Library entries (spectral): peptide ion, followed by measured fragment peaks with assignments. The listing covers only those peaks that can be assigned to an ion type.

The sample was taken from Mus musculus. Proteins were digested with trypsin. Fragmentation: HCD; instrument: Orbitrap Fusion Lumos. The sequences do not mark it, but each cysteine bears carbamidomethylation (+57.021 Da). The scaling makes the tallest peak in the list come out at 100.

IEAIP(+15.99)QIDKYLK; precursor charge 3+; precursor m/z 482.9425
[129.101,18] = y1-18,[130.085,8] = y1-17,[147.112,14] = y1,[173.091,9] = internal EA-28,[183.075,9] = internal EA-18,[201.086,33] = internal EA,[214.117,9] = internal P(+15.99)Q-28,[215.138,48] = a2,[242.112,44] = internal P(+15.99)Q,[243.133,37] = b2
[260.195,7] = y2,[314.170,22] = b3,[355.196,9] = internal IP(+15.99)Q,[357.212,4] = internal IDK,[399.258,4] = a4,[423.258,10] = y3,[427.253,4] = b4,[445.258,5] = y7-18^2,[445.754,6] = y7-17^2,[454.262,5] = y7^2
[470.222,10] = internal P(+15.99)QID,[501.783,7] = y8-18^2,[502.281,7] = y8-18^2+i,[510.788,100] = y8^2,[520.274,11] = internal IDKY,[551.353,17] = y4,[598.316,10] = internal P(+15.99)QIDK,[666.376,23] = y5,[761.379,16] = internal P(+15.99)QIDKY,[779.462,56] = y6
[890.498,5] = y7-17,[907.519,8] = y7,[1002.556,6] = y8-18,[1020.566,94] = y8
Confidence: 90%

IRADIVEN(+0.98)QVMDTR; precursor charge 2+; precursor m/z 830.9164
[175.118,8] = y1,[276.165,100] = y2,[456.254,22] = b4,[749.357,13] = y6,[821.906,11] = prec-18^2,[864.388,7] = y7,[912.473,28] = b8,[1040.531,8] = b9,[1092.495,17] = y9,[1205.575,31] = y10
[1385.666,91] = b12
Confidence: 99%